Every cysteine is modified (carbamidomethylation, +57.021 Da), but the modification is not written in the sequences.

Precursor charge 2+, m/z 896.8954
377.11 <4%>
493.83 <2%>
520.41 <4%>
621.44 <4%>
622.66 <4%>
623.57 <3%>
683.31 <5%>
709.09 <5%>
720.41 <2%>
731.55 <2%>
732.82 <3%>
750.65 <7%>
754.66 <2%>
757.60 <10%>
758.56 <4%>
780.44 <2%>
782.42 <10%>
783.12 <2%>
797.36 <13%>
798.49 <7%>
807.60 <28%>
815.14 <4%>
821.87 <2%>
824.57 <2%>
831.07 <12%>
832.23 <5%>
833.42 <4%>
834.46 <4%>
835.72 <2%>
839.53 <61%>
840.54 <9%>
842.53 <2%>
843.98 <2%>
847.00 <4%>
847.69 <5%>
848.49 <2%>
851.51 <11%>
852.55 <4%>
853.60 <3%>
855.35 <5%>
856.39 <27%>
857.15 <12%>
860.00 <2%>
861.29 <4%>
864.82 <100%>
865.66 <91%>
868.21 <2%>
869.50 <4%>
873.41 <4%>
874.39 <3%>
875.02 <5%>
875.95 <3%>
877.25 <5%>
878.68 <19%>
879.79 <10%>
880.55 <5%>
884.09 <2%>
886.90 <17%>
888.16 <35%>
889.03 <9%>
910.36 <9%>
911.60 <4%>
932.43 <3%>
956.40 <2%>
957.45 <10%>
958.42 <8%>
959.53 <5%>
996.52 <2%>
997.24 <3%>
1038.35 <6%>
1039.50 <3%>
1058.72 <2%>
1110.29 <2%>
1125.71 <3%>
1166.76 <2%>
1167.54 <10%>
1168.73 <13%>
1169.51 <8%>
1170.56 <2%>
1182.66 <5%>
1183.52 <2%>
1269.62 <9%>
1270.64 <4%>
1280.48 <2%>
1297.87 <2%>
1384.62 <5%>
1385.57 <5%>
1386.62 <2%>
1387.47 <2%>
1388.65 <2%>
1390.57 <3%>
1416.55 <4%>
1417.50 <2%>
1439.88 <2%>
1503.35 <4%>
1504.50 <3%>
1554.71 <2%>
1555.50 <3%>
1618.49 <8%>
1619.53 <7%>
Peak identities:
683.31  y5
797.36  y6 +N
910.36  y7 +I
1038.35  y8 +K
1182.66  y10 +GS
1269.62  y11 +S
1416.55  y12 +F
782.42  y13++ +M(ox)
839.53  y14++ +N
377.11  b3 +DNM(ox)
996.52  b9
855.35  a8
888.16  prec-H2O++
798.49  y6 iso1
1039.50  y8 iso1
1183.52  y10 iso1
1270.64  y11 iso1
1417.50  y12 iso1
Matches:
- DNM(ox)FSGSKINYTEDR, secure
Modified residues: oxidation on M3; Formula: C74H113N21O29S; Calculated monoisotopic mass: 1791.7734 Da; Precursor mass error: +1.6 ppm; Intensity explained: 23%; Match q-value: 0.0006; Measured neutral mass: 1791.776 Da; Order not fixed by the main ion series: G6-S7, Y11-R15

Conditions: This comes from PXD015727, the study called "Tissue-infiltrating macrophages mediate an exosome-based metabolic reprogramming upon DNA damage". Sample origin: Mus musculus. Sample conditions: run type: fraction series; material: bone marrow-derived macrophage conditioned medium; medium: serum-free medium; time: 24 hours culture; extract: SDS-PAGE gel slices, in-gel trypsin digest. The proteins had been digested by trypsin. Spectra from LTQ Orbitrap. The fragment scans are low resolution (about ±0.5 m/z).